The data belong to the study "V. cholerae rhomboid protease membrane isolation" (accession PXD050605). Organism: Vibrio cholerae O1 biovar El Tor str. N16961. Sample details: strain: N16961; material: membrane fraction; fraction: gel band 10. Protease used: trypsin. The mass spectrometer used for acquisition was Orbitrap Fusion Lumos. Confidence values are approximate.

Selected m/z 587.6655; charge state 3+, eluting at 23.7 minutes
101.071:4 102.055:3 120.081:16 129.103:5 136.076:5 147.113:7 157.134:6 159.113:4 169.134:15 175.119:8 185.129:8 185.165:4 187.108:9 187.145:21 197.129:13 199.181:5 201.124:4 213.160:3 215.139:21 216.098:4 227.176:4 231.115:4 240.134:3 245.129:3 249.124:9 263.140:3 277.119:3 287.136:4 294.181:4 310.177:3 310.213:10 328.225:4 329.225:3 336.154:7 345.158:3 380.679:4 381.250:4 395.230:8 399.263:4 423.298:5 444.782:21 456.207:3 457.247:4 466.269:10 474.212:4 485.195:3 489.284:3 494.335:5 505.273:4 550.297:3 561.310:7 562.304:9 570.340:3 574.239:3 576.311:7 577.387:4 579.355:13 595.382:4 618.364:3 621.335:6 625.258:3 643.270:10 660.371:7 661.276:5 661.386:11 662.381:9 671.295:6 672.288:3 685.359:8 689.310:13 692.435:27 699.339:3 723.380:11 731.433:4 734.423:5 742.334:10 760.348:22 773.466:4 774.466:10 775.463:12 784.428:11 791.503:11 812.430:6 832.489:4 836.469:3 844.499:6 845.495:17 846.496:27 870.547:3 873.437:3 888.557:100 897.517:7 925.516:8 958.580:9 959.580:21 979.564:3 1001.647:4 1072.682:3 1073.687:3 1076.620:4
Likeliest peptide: VSASESQALPVLLATFK, near certain
PTMs: none | Mass error: +1.5 ppm | Matched intensity: 44% | Protein: Acyl protein synthase/acyl-CoA reductase RfbN (VC_0251, Q9KV99) | Taxon: Vibrio cholerae | Measured neutral mass: 1759.975 Da | Order taken from the database: V1-S2, A3-Q7
Peaks accounted for:
  101.071 imm. Q
  102.055 imm. E
  120.081 imm. F
  129.103 y1-H2O
  147.113 y1
  159.113 a2
  187.108 b2
  240.134 b3-H2O
  287.136 internal SQA
  294.181 y2
  310.213 internal LPV
  381.250 internal ALPV
  395.230 y3
  399.263 internal LLAT
  423.298 internal LPVL
  444.782 y8 2+
  456.207 b5-H2O
  466.269 y4
  494.335 internal PVLLA
  579.355 y5
  595.382 internal PVLLAT
  671.295 b7-H2O
  672.288 b7-NH3
  689.310 b7
  692.435 y6
  742.334 b8-H2O
  760.348 b8
  791.503 y7
  870.547 y8-H2O
  873.437 b9
  888.557 y8
  1001.647 y9
  1072.682 y10
  1073.687 y10 iso1